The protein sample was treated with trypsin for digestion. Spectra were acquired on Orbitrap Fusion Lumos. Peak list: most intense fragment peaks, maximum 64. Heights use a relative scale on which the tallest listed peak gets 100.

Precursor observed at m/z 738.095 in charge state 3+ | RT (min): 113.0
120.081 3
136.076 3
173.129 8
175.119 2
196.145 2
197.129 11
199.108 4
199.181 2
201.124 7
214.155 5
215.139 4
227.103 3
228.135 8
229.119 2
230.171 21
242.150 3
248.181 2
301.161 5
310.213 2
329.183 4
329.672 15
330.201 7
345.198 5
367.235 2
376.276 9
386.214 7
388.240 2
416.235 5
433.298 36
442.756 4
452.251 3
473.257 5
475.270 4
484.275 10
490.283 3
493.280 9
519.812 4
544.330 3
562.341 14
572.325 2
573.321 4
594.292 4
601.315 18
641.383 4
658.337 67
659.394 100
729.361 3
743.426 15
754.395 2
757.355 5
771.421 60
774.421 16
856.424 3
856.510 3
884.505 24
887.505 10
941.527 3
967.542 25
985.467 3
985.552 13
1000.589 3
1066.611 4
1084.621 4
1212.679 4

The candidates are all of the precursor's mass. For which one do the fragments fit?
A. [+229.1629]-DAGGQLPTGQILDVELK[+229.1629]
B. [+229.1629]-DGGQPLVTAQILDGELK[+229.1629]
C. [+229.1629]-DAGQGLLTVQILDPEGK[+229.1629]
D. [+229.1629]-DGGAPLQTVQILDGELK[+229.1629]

Choice C, [+229.1629]-DAGQGLLTVQILDPEGK[+229.1629]. How many b and y ions match? 6 for A, 2 for B, 18 for C and 2 for D.

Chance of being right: 0.99
Annotated peaks:
- 173.129: internal TV-CO
- 197.129: internal LT-H2O
- 199.108: internal PE-CO
- 201.124: internal TV
- 214.155: internal QI-CO
- 215.139: internal LT
- 227.103: internal PE
- 228.135: internal VQ
- 229.119: internal LD
- 230.171: cleaved tag
- 242.150: internal QI
- 329.183: internal TVQ
- 330.201: y4(2+)
- 345.198: b1
- 376.276: y1
- 388.240: a2
- 416.235: b2
- 433.298: y2
- 473.257: b3
- 544.330: y3-H2O
- 562.341: y3
- 573.321: a4
- 601.315: b4
- 641.383: y4-H2O
- 658.337: b5
- 659.394: y4
- 743.426: a6
- 754.395: b6-NH3
- 771.421: b6
- 774.421: y5
- 856.510: a7
- 884.505: b7
- 887.505: y6
- 967.542: b8-H2O
- 985.552: b8
- 1000.589: y7
- 1066.611: b9-H2O
- 1084.621: b9
- 1212.679: b10